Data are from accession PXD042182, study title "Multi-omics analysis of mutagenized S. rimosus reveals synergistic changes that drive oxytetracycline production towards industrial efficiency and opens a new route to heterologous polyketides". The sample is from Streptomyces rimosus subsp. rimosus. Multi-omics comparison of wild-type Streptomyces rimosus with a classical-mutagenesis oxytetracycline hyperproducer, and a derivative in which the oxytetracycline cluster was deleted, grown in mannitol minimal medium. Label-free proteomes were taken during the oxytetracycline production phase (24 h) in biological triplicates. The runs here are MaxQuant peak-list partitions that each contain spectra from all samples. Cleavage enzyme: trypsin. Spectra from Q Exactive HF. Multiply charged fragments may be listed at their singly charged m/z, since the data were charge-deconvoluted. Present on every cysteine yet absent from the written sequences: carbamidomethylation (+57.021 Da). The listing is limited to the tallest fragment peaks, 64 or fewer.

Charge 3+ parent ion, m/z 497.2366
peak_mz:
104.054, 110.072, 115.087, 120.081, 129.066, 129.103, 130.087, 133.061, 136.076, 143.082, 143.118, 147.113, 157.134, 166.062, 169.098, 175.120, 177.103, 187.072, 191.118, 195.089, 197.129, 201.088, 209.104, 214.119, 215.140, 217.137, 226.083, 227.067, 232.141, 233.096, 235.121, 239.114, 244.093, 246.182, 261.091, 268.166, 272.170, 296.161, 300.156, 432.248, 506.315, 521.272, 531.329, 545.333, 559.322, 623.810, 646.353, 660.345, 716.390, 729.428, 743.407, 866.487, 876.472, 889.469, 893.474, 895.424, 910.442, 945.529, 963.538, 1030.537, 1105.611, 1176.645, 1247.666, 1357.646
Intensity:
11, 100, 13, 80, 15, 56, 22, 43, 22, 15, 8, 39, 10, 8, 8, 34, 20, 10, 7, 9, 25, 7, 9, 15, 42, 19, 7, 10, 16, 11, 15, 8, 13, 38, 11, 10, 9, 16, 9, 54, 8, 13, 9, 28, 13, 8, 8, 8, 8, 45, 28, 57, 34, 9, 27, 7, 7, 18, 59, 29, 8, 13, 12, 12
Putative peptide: DQDTHGGSFLGEVK [near certain, 99%]
Modifications: none
Chemical formula: C63H96N18O24
Matched intensity: 40%
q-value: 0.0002
From protein: ABC-2 family transporter protein (SRIMR7_32620, A0ABY3ZAV4)
Residues: 13-26
Organism: Streptomyces rimosus
Order taken from the database: D1-Q2, D3-T4, G6-F9, G11-E12
Ions assigned:
- y1, 147.113
- y2, 246.182
- y4, 432.248
- y5, 545.333
- y9, 893.474
- y10, 1030.537
- y12^2+, 623.810
- b2, 244.093
- y1-H2O, 129.103
- y1-NH3, 130.087
- y13-NH3, 1357.646
- b2-H2O, 226.083
- b2-NH3, 227.067
- internal-LGE, 300.156
- imm. H, 110.072
- imm. F, 120.081